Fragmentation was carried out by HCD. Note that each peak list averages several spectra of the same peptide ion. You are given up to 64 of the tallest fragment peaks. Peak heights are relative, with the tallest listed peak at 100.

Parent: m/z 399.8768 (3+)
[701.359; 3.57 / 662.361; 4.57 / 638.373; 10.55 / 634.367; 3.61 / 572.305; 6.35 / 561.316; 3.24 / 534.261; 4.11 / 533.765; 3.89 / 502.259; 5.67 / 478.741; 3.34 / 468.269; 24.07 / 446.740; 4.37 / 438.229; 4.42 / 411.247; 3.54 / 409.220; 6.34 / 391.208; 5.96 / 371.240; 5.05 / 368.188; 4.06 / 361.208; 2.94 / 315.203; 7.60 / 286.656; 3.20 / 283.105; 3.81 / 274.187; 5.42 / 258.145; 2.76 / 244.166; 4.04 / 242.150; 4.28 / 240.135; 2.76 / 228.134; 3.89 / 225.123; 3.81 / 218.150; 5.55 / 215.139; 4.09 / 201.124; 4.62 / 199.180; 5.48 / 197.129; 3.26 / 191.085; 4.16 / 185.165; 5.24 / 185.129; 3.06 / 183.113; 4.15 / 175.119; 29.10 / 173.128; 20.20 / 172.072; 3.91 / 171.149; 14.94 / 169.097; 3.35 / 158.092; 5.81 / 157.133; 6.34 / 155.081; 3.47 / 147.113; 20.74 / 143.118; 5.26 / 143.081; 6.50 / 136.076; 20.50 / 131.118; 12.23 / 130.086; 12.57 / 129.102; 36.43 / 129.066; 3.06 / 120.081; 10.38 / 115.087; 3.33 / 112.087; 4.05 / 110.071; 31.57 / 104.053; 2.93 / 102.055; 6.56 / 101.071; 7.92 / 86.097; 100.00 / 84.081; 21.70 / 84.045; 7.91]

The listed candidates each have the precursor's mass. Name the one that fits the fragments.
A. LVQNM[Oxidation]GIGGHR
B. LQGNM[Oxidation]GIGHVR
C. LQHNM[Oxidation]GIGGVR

B
Compare the matched b and y ions: 1 for A, 7 for B and 4 for C.

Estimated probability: 99%
Explained peaks: 175.12 (y1) | 274.19 (y2) | 411.25 (y3) | 468.27 (y4) | 638.37 (y6) | 478.74 (y9(2+)) | 242.15 (b2) | 158.09 (y1-NH3) | 446.74 (y9-CH4SO(2+)) | 534.26 (y10-NH3(2+)) | 225.12 (b2-NH3) | 228.13 (int. GIG) | 84.05 (Q-NH3 immonium) | 86.10 (L/I immonium) | 101.07 (Q immonium) | 104.05 (M immonium) | 110.07 (H immonium) | 112.09 (R-NH3 immonium)